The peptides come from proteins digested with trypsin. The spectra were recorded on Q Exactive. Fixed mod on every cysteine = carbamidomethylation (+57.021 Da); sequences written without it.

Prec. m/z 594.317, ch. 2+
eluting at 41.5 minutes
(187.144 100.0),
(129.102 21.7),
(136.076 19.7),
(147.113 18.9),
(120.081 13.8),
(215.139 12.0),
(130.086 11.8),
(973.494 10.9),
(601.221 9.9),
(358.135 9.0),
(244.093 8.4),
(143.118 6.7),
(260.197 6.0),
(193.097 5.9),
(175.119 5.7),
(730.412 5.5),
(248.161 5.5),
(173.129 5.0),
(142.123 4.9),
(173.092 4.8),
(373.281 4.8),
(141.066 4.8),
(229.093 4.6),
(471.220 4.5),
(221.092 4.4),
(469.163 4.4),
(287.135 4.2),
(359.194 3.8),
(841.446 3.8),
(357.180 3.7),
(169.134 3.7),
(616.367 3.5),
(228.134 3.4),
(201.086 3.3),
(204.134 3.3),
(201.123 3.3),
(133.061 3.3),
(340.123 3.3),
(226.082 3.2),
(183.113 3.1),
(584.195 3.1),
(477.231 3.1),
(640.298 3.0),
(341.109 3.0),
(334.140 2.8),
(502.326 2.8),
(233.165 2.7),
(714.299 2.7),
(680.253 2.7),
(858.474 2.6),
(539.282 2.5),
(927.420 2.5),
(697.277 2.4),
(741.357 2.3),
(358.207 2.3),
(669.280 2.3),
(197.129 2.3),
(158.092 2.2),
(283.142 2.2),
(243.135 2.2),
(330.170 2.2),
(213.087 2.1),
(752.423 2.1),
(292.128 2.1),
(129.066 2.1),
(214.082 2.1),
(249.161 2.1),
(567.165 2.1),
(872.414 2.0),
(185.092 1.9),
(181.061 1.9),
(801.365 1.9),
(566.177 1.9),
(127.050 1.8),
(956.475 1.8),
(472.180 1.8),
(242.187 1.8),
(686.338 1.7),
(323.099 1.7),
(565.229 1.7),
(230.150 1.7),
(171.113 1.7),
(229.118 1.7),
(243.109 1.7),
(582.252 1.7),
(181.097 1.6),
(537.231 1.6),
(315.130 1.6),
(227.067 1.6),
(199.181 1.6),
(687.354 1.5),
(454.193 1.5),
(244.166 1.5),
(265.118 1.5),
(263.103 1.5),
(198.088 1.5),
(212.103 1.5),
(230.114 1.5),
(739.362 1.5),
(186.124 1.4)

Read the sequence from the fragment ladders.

The precursor at m/z 594.317, charge 2+, has a neutral mass of 1186.619 Da.

Stepping through the y ions from the C-terminus, beginning from water plus a proton (19.018):
y1 147.113: +128.095 = K
y2 260.197: +113.084 = L/I
y3 373.281: +113.084 = L/I
y4 502.326: +129.045 = E
y5 616.367: +114.041 = N
y6 730.412: +114.045 = N
y7 858.474: +128.062 = Q
y8 973.494: +115.020 = D
MH+ exceeds the last y ion by 214.13, corresponding to a gap (could be L/I + T, in either order)

b ions read from the N-terminal end; the starting point is a proton (1.007):
b2 215.139: +214.132 = a gap (could be L/I + T, in either order)
b3 330.170: +115.031 = D

Result: <214.132>DQNNELLK, incomplete where a mass is shown. Leu and Ile weigh the same, so both are written L.

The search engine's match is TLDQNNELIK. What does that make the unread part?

214.132: TL, 214.132 by calculation
Calculated mass 1186.619 Da; observed 1186.619 Da.

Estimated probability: 99%
Fragment assignments:
147.113	y(1)
260.197	y(2)
373.281	y(3)
502.326	y(4)
616.367	y(5)
730.412	y(6)
858.474	y(7)
973.494	y(8)
215.139	b(2)
330.170	b(3)
129.102	y(1)-H2O
130.086	y(1)-NH3
242.187	y(2)-H2O
841.446	y(7)-NH3
956.475	y(8)-NH3
197.129	b(2)-H2O
669.280	b(6)-NH3
187.144	a(2)
357.180	int(LDQ)
358.135	int(DQN)
471.220	int(LDQN)
472.180	int(DQNN)